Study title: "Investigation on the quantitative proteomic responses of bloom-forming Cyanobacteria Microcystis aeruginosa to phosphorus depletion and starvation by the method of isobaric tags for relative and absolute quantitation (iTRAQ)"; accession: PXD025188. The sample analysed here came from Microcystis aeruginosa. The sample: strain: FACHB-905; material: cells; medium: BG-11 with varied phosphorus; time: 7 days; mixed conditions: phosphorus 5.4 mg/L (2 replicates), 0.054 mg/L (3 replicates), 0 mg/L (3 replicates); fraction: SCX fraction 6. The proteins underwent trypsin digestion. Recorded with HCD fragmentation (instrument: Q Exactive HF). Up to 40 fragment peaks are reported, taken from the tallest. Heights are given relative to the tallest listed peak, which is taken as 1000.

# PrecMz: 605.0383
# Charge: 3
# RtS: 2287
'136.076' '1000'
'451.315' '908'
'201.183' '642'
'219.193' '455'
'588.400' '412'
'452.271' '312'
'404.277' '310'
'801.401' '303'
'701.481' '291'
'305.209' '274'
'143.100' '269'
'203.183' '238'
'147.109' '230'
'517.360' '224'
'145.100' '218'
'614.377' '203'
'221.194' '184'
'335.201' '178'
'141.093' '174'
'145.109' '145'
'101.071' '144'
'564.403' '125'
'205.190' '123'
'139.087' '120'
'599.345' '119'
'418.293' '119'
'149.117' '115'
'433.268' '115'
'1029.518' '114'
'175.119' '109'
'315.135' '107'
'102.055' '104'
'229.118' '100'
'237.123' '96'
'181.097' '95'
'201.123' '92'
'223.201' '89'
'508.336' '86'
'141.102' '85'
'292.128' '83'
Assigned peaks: 451.315 y1 +K[iTRAQ8plex], 564.403 y2 +L, 404.277 b1 +[iTRAQ8plex]-V, 517.360 b2 +L, 588.400 b3 +A, 701.481 b4 +L, 101.071 imm. Q, 102.055 imm. E, 136.076 imm. Y, 305.209 intact tag
Peptide: [iTRAQ8plex]-VLALYQQELK[iTRAQ8plex] (prob. 0.99)
Molecular formula: C70[13C]14H141N19[15N]2O22 | Calculated monoisotopic mass: 1812.0970 Da | Precursor error: -2.2 ppm | Explained intensity: 42% | Cleavages seen: 6 of 9 | From protein: Long-chain-fatty-acid CoA ligase (MAE_58850, B0JIZ9) | Location: 573-582 | Taxon: Microcystis aeruginosa | Neutral mass: 1812.093 Da